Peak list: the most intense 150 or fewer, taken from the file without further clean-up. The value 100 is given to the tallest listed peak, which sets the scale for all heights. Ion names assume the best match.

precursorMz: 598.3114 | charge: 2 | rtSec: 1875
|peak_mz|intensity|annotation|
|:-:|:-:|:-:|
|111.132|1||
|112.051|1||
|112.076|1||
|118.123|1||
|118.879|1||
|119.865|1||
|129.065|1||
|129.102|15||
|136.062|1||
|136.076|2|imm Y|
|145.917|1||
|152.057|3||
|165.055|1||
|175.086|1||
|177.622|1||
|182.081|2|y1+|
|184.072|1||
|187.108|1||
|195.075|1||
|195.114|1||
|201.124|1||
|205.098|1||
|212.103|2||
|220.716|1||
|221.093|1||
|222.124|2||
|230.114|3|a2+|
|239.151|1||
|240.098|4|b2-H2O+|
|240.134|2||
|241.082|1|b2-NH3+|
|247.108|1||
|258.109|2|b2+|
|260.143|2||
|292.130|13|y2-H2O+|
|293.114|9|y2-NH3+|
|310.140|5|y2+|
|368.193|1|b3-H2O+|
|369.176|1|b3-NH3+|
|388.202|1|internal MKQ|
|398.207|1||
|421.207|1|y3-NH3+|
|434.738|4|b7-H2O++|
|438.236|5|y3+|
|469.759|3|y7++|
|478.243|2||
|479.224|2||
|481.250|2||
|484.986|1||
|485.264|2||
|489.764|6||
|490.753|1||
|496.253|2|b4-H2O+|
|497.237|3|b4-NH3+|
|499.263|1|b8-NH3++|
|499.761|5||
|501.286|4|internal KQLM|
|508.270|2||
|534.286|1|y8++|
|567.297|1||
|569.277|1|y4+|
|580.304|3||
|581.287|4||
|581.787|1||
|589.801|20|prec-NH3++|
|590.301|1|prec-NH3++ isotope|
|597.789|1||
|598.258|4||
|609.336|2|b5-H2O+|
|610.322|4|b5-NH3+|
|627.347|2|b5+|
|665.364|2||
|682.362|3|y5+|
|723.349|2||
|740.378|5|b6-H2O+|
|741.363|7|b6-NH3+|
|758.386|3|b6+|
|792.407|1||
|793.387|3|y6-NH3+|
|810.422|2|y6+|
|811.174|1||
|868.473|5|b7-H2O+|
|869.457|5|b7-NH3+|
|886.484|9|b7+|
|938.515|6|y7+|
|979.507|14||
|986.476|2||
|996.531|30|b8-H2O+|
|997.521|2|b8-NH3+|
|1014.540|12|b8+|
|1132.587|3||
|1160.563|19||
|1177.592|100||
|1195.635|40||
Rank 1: QEKQLMKQY
ID confidence: near certain
PTMs: none
Elemental formula: C52H86N14O16S
Monoisotopic mass: 1194.6067 Da
Precursor error: +1.3 ppm
Intensity explained: 42%
Bonds covered: 8 of 8
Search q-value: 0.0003
Protein's organism: Homo sapiens

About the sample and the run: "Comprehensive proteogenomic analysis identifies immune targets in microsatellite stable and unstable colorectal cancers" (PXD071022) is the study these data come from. The sample was taken from Homo sapiens. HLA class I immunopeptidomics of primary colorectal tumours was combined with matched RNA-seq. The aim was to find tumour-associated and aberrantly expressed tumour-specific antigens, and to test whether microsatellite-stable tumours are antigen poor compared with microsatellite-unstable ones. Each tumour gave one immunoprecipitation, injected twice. No protease digestion was performed before the peptides were measured. Analysis was carried out on Orbitrap Ascend.